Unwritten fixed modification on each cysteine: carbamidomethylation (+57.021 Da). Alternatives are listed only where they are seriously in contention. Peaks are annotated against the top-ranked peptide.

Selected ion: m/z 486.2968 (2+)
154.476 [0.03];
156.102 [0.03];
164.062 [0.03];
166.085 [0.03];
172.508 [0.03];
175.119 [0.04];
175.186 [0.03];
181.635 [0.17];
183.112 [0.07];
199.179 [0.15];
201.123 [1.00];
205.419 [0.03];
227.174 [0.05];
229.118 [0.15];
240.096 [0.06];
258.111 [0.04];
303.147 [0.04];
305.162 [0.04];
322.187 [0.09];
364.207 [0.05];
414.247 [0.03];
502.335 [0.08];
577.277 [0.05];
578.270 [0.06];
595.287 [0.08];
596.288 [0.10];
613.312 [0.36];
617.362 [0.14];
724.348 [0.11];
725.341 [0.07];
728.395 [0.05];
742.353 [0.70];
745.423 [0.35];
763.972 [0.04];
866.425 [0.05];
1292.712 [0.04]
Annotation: 175.119 -> y1 +R | 502.335 -> y4 +LTI | 617.362 -> y5 +D | 745.423 -> y6 +Q | 227.174 -> b2 +LL | 728.395 -> y6-NH3 | 364.207 -> y6-H2O++ | 199.179 -> a2
Candidates, best first: {"LLQDLTIR": "about even", "LLQDITLR": "about even"}
Observed mass: 970.579 Da

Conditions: Sample from Saccharomyces cerevisiae. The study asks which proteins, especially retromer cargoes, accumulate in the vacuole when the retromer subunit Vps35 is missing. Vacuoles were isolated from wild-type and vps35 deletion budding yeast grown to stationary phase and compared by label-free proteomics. Sample conditions: strain: BY4741; material: isolated vacuoles; genotype: wild type; time: stationary phase. Digested with trypsin. Instrument = Orbitrap Eclipse; fragmentation = HCD.